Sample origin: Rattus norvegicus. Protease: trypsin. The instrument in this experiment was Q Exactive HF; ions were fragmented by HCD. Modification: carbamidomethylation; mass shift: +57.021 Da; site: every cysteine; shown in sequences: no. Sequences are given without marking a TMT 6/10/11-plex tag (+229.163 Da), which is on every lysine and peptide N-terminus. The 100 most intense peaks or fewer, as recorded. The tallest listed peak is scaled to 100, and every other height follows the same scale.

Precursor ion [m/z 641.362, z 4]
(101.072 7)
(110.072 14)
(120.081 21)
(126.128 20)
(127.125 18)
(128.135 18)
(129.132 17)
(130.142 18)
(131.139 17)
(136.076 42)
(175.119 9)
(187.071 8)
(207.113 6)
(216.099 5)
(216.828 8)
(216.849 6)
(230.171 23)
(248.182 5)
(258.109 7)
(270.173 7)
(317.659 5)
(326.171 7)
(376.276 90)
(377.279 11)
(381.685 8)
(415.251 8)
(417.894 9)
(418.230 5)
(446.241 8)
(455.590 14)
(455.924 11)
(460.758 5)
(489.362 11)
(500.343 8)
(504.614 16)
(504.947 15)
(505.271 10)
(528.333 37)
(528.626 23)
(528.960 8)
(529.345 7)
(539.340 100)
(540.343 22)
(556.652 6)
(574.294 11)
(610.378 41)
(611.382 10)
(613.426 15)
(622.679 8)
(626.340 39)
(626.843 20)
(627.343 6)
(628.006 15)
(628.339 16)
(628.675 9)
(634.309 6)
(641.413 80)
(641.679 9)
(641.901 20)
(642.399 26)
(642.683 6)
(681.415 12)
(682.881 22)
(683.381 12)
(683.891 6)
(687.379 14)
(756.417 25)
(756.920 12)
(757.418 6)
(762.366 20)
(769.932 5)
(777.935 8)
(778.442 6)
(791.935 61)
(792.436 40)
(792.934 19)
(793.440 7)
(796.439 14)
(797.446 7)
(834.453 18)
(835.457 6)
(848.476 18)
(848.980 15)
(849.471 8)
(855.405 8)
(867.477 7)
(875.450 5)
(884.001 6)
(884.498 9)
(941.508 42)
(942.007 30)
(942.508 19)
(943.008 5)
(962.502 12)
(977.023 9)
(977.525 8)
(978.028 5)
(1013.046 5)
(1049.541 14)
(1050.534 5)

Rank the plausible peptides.
- ELYERPPHLFAIADAAYK (99%)

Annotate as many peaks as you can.
- y2, 539.340
- y1, 376.276
- b11++, 791.935
- imm Y, 136.076
- b14++, 941.508
- y3, 610.378
- b11++ M+1, 792.436
- b8++, 626.340
- b14++ M+1, 942.007
- b10++, 756.417
- tag ion, 230.171
- y2 M+1, 540.343
- b9++, 682.881
- imm F, 120.081
- b8++ M+1, 626.843
- reporter, 126.128
- b14++ M+2, 942.508
- b11++ M+2, 792.934
- reporter, 130.142
- b12++, 848.476
- reporter, 127.125
- reporter, 128.135
- reporter, 131.139
- reporter, 129.132
- b14+++ M+1, 628.339
- b10+++, 504.614
- b14+++, 628.006
- b10+++ M+1, 504.947
- b12++ M+1, 848.980
- b9+++, 455.590
- y5, 796.439
- imm H, 110.072
- b10++ M+1, 756.920
- y4, 681.415
- b9++ M+1, 683.381
- y1 M+1, 377.279
- b9+++ M+1, 455.924
- y3 M+1, 611.382
- b15++, 977.023
- b8+++, 417.894
- b13++ M+1, 884.498
- b14+++ M+2, 628.675
- int AD, 187.071
- b15++ M+1, 977.525
- y2++, 270.173
- y6, 867.477
- b11++ M+3, 793.440
- y5 M+1, 797.446
- int ADA, 258.109
- b13++, 884.001
- b10++ M+2, 757.418
- b8++ M+2, 627.343
- b5++, 460.758
- b15++ M+2, 978.028
- b8+++ M+1, 418.230
- b14++ M+3, 943.008
Probable co-eluting peptide: QM[Oxidation]EQISQFLQAAER (3+), giving y1 175.119, y5 574.294, b3 634.309, y6 687.379, b4 762.366, y7 834.453, b5 875.450, y8 962.502, y9 1049.541